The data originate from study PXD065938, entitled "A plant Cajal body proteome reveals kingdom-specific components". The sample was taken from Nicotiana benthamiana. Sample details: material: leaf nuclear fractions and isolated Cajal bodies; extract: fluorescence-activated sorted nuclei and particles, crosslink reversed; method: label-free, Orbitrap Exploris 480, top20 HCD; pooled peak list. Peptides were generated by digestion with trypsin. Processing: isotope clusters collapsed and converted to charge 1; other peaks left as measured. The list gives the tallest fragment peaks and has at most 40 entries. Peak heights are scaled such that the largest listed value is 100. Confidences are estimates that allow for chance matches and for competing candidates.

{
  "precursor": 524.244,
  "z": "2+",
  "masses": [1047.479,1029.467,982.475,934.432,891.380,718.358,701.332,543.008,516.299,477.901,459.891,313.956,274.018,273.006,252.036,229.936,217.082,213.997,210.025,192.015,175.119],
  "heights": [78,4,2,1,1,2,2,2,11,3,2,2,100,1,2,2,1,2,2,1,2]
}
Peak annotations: y1 +R at 175.119; y4 +QGR at 516.299; y6 +SD at 718.358; y8 +SE at 934.432; y6-NH3 at 701.332; prec at 1047.479
Best candidate: (+42.01)-ASESDQGRR, 90%
Formula: C39H66N16O18; Explained intensity: 43%; Bonds covered: 4 of 8; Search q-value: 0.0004; Neutral mass: 1046.473 Da; Stretches of unproven order: S2-E3, S4-D5, Q6-R8